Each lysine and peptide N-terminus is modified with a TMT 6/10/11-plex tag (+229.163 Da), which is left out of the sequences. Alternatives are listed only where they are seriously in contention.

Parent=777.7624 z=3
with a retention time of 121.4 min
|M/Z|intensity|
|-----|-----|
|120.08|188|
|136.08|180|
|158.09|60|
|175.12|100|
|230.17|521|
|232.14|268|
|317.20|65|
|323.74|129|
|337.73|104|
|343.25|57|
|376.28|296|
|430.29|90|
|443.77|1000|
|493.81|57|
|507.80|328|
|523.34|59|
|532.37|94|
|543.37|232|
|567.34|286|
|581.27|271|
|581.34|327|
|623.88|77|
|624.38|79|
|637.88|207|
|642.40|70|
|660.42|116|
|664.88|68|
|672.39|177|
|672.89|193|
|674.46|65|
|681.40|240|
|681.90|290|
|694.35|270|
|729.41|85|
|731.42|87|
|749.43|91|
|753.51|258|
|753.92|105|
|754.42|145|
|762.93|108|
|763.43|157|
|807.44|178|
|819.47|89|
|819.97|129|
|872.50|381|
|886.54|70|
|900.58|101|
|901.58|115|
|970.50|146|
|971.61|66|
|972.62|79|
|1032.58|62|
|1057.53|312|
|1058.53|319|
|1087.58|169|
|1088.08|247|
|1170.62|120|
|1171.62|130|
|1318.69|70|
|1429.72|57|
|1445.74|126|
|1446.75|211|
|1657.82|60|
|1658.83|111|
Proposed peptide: SKPDQFLSYLLGYEGR
Reliability: confident
Mods: only the fixed ones | Chemical formula: C102[13C]8H169N23[15N]2O30 | Calculated mass: 2330.2676 Da | Precursor error: -1.0 ppm | Bonds covered: 12 of 15 | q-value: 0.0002 | Source protein: RE02581p (Nrd1, Q5U158) | Position in protein: 380-395 | Taxon: Drosophila melanogaster | Stretches of unproven order: P3-D4, G12-E14
What each peak is: 120.08 (imm F), 136.08 (imm Y), 158.09 (y1-NH3), 175.12 (y1), 230.17 (whole tag), 232.14 (y2), 317.20 (b1), 337.73 (b2^2+), 443.77 (b4^2+), 507.80 (b5^2+), 581.27 (y5), 581.34 (b6^2+), 637.88 (b7^2+), 672.39 (b8-H2O^2+), 672.89 (b8-H2O^2+ iso1), 674.46 (b2), 681.40 (b8^2+), 681.90 (b8^2+ iso1), 694.35 (y6), 753.51 (b3-H2O), 753.92 (b9-H2O^2+), 754.42 (b9-H2O^2+ iso1), 762.93 (b9^2+), 763.43 (b9^2+ iso1), 807.44 (y7), 819.47 (b10^2+), 819.97 (b10^2+ iso1), 886.54 (b4), 970.50 (y8), 1057.53 (y9), 1058.53 (y9 iso1), 1170.62 (y10), 1171.62 (y10 iso1), 1445.74 (y12), 1446.75 (y12 iso1), 1657.82 (y14), 1658.83 (y14 iso1)

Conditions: Sample source (organism): Drosophila melanogaster. Conditions of this sample: run type: fraction series; strain: w1118; material: thorax (skeletal muscle), male; mixed conditions: age 1 week and 8 weeks; fraction: 15. Digestion: trypsin. MS/MS on Orbitrap Fusion, fragmentation by HCD.